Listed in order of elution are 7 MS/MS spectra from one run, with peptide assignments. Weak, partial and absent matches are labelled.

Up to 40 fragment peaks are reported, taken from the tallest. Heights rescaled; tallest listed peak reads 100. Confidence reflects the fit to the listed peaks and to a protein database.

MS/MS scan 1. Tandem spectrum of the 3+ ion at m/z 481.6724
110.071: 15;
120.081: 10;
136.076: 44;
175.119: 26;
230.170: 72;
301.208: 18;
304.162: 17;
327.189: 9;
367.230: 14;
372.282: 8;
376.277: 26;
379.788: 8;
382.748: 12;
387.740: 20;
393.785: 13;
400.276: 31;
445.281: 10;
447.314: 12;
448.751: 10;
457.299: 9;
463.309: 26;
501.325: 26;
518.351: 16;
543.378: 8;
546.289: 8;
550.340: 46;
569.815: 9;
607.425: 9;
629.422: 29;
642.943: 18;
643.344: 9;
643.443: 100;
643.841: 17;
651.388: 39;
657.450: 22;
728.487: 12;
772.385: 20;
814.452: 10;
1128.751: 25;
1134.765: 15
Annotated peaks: 376.277 (y1 +K(tmt)), 447.314 (y2 +A), 657.450 (y4 +PL), 728.487 (y5 +A), 543.378 (y6²⁺ +K(tmt)), 393.785 (b3²⁺ +(tmt)-KK(tmt)A), 230.170 (whole tag)
Sequence: (tmt)-KK(tmt)APLAK(tmt)
Posterior probability: 0.65
Other candidates: K(tmt)K(tmt)APLAK(tmt) (0.25)
The fragments leave the site open.
Protein match: General transcription factor IIF subunit 1 (GTF2F1, P35269)

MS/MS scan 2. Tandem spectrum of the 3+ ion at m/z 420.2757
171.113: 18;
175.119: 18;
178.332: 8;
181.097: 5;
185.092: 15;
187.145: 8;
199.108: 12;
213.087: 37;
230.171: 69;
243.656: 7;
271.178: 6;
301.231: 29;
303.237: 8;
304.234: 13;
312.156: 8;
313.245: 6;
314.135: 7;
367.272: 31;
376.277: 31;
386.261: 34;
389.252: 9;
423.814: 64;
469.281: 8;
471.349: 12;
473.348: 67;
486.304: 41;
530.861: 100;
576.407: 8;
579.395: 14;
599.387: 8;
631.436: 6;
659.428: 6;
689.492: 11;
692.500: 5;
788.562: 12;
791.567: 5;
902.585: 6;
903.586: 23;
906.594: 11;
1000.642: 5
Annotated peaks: 376.277 (y1 +K(tmt)), 367.272 (y2²⁺ +K(tmt)), 423.814 (y3²⁺ +L), 473.348 (y4²⁺ +V), 530.861 (y5²⁺ +D), 199.108 (b2 +TP), 314.135 (b3 +D), 181.097 (b2-H2O), 171.113 (a2), 185.092 (internal PD-CO), 213.087 (internal PD), 312.156 (internal PDV), 471.349 (internal LK(tmt)), 230.171 (whole tag)
Sequence: TPDVLK(tmt)K(tmt)
Posterior probability: 0.99
Chemical formula: C52[13C]8H105N11[15N]2O15 | Theoretical neutral mass: 1257.8062 Da | Cleavages seen: 5 of 6 | Protein match: Stress-induced-phosphoprotein 1 (STIP1, P31948) | Order not shown by the fragments: T1-P2

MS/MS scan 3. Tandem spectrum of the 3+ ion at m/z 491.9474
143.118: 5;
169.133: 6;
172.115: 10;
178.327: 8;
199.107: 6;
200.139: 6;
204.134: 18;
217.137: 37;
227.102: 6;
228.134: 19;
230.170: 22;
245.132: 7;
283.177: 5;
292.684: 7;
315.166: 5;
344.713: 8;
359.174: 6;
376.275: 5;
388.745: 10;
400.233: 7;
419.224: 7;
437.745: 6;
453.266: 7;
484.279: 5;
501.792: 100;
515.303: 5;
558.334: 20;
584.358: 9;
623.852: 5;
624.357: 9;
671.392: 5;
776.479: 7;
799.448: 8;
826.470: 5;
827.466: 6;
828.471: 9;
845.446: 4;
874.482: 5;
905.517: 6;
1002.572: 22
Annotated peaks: 292.684 (y5²⁺), 671.392 (y6 +S), 584.358 (b4), 230.170 (whole tag)
Sequence: (tmt)-GLSPAM(ox)SPALQR as its M+1 isotope
Posterior probability: 0.25
Other candidates: none of these (0.75)

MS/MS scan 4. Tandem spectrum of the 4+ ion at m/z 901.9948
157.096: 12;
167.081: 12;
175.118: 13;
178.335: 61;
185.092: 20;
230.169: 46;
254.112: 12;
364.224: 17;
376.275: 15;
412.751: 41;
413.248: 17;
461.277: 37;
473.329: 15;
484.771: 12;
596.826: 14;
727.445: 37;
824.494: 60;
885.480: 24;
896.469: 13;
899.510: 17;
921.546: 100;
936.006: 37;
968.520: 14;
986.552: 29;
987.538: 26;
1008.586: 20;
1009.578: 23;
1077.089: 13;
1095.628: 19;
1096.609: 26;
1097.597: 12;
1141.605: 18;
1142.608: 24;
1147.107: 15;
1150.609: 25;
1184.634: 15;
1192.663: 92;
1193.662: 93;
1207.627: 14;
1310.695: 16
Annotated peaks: 175.118 (y1 +R), 727.445 (y6), 364.224 (y6²⁺), 824.494 (y7 +P), 412.751 (y7²⁺), 921.546 (y8 +P), 461.277 (y8²⁺), 1008.586 (y9 +S), 1095.628 (y10 +S), 1192.663 (y11 +P), 596.826 (y11²⁺), 899.510 (b6), 986.552 (b7 +S), 1184.634 (b9 +PT), 936.006 (b13²⁺), 1150.609 (b18²⁺), 968.520 (b7-H2O), 484.771 (b7-H2O²⁺), 1141.605 (b18-H2O²⁺), 157.096 (internal SP-CO), 167.081 (internal SP-H2O), 185.092 (internal SP), 885.480 (internal PTEAEK(tmt)), 230.169 (whole tag), 1193.662 (y11 M+1)
Sequence: EGLK(tmt)NQSPTEAEK(tmt)PASSSLPSSPPPQLLTR
Posterior probability: 0.90
Chemical formula: C151[13C]8H264N40[15N]2O52 | Theoretical neutral mass: 3603.9514 Da | Cleavages seen: 12 of 29 | Protein match: Nuclear pore complex protein Nup88 (NUP88, Q99567) | Order not shown by the fragments: E1-Q6, P8-T9, E10-K13, P14-S18, P25-T29

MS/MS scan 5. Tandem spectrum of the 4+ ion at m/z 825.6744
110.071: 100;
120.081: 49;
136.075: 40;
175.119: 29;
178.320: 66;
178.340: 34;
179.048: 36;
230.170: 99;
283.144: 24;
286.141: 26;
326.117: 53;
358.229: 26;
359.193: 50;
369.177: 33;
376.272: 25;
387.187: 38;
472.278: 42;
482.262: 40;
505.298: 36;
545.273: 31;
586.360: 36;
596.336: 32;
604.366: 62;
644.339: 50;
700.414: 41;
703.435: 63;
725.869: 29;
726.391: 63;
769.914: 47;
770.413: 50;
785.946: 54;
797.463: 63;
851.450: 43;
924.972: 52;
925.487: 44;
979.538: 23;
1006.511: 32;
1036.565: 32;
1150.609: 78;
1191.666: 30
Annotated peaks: 175.119 (y1 +R), 1191.666 (y8), 596.336 (y8²⁺), 726.391 (y10²⁺ +PY), 769.914 (y11²⁺ +S), 851.450 (y12²⁺ +Y), 924.972 (y13²⁺ +F), 1006.511 (y14²⁺ +Y), 358.229 (b1 +(tmt)-Q), 505.298 (b2 +F), 604.366 (b3 +V), 703.435 (b4 +V), 979.538 (b6 +FE), 1036.565 (b7 +G), 1150.609 (b8 +N), 644.339 (b9²⁺ +H), 725.869 (b10²⁺ +Y), 586.360 (b3-H2O), 110.071 (immonium H), 120.081 (immonium F), 136.075 (immonium Y), 230.170 (whole tag), 770.413 (y11²⁺ M+1)
Sequence: (tmt)-QFVVFEGNHYFYSPYPTK(tmt)TQTMR as its M+1 isotope
Posterior probability: 0.99
Chemical formula: C149[13C]8H226N34[15N]2O40S | Theoretical neutral mass: 3297.6687 Da | Cleavages seen: 14 of 22 | Protein match: Dolichyl-diphosphooligosaccharide--protein glycosyltransferase subunit 1 (RPN1, P04843) | Order not shown by the fragments: F5-E6, P14-Y15, P16-M22

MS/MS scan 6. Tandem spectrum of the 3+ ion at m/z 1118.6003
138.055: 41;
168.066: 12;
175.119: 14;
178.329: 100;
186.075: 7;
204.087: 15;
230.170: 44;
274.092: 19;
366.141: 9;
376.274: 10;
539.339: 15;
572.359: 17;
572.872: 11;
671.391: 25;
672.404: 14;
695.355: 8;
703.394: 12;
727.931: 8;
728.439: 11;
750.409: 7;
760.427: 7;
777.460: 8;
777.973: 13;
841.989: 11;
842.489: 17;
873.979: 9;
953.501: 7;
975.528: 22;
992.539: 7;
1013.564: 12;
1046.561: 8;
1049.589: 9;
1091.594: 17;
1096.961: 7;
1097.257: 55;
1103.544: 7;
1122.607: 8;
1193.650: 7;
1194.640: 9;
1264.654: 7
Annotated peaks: 175.119 (y1 +R), 750.409 (y6), 975.528 (y8 +PQ), 1046.561 (y9 +A), 1193.650 (y10 +F), 1264.654 (y11 +A), 572.359 (b7²⁺), 703.394 (b9²⁺ +M(ox)D), 873.979 (b12²⁺ +LVE), 230.170 (whole tag)
Sequence: (tmt)-AGLSLK(tmt)DM(ox)DLVEVNEAFAPQYLAVER as its M+1 isotope
Posterior probability: 0.90
Chemical formula: C144[13C]8H244N34[15N]2O46S | Theoretical neutral mass: 3351.7790 Da | Cleavages seen: 9 of 25 | Protein match: 3-ketoacyl-CoA thiolase, mitochondrial (ACAA2, P42765) | Order not shown by the fragments: A1-D7, M8-D9, L10-E12, V13-E15, P19-Q20, Y21-E25

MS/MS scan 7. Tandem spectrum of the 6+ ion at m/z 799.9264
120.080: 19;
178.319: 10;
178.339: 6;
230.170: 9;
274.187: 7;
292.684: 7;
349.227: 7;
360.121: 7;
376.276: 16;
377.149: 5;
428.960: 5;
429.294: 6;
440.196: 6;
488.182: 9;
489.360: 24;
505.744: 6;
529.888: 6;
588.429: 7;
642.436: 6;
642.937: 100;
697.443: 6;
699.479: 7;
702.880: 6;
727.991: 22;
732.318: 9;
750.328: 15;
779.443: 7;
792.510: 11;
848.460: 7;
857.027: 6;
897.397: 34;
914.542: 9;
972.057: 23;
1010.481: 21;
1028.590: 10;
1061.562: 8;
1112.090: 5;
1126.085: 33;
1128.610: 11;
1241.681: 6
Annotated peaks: 376.276 (y1 +K(tmt)), 489.360 (y2 +I), 588.429 (y3 +V), 529.888 (y5²⁺ +K(tmt)L), 642.937 (y7²⁺ +PE), 428.960 (y7³⁺), 699.479 (y8²⁺ +L), 727.991 (y9²⁺ +G), 792.510 (y10²⁺ +E), 857.027 (y11²⁺ +E), 914.542 (y12²⁺ +D), 972.057 (y13²⁺ +D), 848.460 (y18³⁺), 750.328 (b5), 897.397 (b6 +F), 1010.481 (b7 +L), 1061.562 (b17²⁺), 1126.085 (b18²⁺ +E), 732.318 (b5-H2O), 360.121 (internal PM(ox)D), 488.182 (internal PM(ox)DQ), 697.443 (internal LPEK(tmt)), 120.080 (immonium F), 230.170 (whole tag), 429.294 (y7³⁺ M+1)
Sequence: (tmt)-C(cam)SEGSFLLTTFPRPVTVEPM(ox)DQLDDEEGLPEK(tmt)LVIK(tmt) as its M+1 isotope
Posterior probability: 0.85
Other candidates: none of these (0.15)
Chemical formula: C205[13C]12H349N46[15N]3O67S2 | Theoretical neutral mass: 4792.5163 Da | Cleavages seen: 16 of 35 | Protein match: Non-POU domain-containing octamer-binding protein (NONO, Q15233) | Order not shown by the fragments: C1-S5, L8-V17, P19-L23, P30-E31, K32-L33

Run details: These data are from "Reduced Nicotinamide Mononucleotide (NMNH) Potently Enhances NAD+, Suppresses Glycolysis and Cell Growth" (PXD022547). Sample: Homo sapiens. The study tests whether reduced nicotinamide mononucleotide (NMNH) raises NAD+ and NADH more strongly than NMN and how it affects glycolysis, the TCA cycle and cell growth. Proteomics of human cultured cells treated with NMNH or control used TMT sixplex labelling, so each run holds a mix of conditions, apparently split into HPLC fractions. Sample conditions: material: cultured cells. The digestion used trypsin. How were the spectra acquired? On Orbitrap Fusion Lumos, using HCD.